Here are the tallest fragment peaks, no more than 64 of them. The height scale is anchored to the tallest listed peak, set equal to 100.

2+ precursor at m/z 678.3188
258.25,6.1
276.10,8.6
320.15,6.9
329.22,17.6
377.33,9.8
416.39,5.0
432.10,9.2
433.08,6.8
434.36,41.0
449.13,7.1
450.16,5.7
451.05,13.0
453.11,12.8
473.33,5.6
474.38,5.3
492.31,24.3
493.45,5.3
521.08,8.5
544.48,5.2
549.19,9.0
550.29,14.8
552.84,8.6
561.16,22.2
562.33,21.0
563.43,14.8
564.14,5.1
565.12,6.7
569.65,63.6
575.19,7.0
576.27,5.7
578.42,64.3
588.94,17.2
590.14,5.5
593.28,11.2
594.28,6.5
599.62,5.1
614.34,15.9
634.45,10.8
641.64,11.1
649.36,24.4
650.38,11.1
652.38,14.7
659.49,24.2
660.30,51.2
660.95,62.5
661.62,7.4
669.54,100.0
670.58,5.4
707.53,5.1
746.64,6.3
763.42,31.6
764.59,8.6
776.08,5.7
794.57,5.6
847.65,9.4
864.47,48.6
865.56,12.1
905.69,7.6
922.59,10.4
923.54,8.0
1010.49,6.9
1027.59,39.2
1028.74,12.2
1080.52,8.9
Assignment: AEQYTNSQGTTR (near certain, 99%)
Mods: none
Error: +8.6 ppm
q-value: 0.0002
Order not shown by the fragments: A1-E2, T11-R12
Marked peaks:
258.25 → y(2)-H2O
276.10 → y(2)
329.22 → b(3)
377.33 → y(3)
434.36 → y(4)
492.31 → b(4)
493.45 → b(4) 13C
562.33 → y(5)
575.19 → b(5)-H2O
578.42 → y(10)^2
593.28 → b(5)
649.36 → y(6)
650.38 → y(6) 13C
669.54 → prec-H2O^2
763.42 → y(7)
764.59 → y(7) 13C
864.47 → y(8)
865.56 → y(8) 13C
1010.49 → y(9)-NH3
1027.59 → y(9)
1028.74 → y(9) 13C
1080.52 → b(10)

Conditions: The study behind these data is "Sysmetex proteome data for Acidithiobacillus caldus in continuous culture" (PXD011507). Organism of origin: Acidithiobacillus caldus. Sample details: strain: DSM 8584; genome: GCF_000175575.2; setting: axenic continuous culture, 38 °C; medium: Mackintosh basal salt medium with 5 mM potassium tetrathionate, pH 2.0. Protease used: trypsin. Fragment spectra were generated by CID and measured on LTQ Orbitrap Elite. Fragment m/z values are accurate only to about 0.5.